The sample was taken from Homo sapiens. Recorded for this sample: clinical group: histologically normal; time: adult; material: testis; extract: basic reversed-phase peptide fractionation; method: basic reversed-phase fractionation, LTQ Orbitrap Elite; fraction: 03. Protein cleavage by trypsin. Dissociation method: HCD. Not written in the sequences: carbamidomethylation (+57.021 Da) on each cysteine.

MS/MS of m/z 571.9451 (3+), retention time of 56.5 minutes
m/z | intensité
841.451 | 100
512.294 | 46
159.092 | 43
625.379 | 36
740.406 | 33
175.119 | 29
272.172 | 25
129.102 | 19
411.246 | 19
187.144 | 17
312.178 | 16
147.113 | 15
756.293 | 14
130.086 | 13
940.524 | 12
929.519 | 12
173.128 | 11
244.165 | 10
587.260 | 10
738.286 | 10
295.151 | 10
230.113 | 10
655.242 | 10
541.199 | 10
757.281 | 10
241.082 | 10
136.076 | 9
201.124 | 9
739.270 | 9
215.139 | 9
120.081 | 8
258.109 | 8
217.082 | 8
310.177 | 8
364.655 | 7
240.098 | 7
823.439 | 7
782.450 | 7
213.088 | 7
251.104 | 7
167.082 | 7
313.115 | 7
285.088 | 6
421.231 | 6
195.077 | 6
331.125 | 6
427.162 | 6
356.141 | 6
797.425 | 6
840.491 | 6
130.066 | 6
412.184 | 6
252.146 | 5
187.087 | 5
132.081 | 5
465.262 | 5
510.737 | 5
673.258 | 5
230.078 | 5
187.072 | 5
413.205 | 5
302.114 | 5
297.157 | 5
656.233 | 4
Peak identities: 841.451 -> y7, 512.294 -> y4, 159.092 -> Imm-W, 625.379 -> y5, 740.406 -> y6, 175.119 -> y1, 411.246 -> y3, 187.144 -> int LT-CO, 312.178 -> y2, 756.293 -> b6-H2O, 940.524 -> y8, 173.128 -> int TV-CO, 295.151 -> y2-NH3, 230.113 -> a2, 655.242 -> b5-H2O, 541.199 -> b4-H2O, 757.281 -> b6-NH3, 241.082 -> b2-NH3, 201.124 -> int TV, 215.139 -> int LT, 258.109 -> b2, 217.082 -> int TD, 240.098 -> b2-H2O, 823.439 -> y7-H2O, 313.115 -> int DNT-H2O, 421.231 -> y7^2, 331.125 -> int DNT, 427.162 -> b3-NH3, 673.258 -> b5, 230.078 -> int DN, 302.114 -> int WD, 656.233 -> b5-NH3
Match: QEWDNTVTDLTVHR
Certainty: 99%
Other candidates: -
Modifications: none | Formula: C73H112N22O26 | Mass error: +1.0 ppm | Matched intensity: 67% | Bonds covered: 10 of 13 | Protein: Spindle and centriole-associated protein 1 (SPICE1, Q8N0Z3) | Position in protein: 30-43 | Protein's organism: Homo sapiens | Residues whose order the peaks leave open: Q1-E2, W3-N5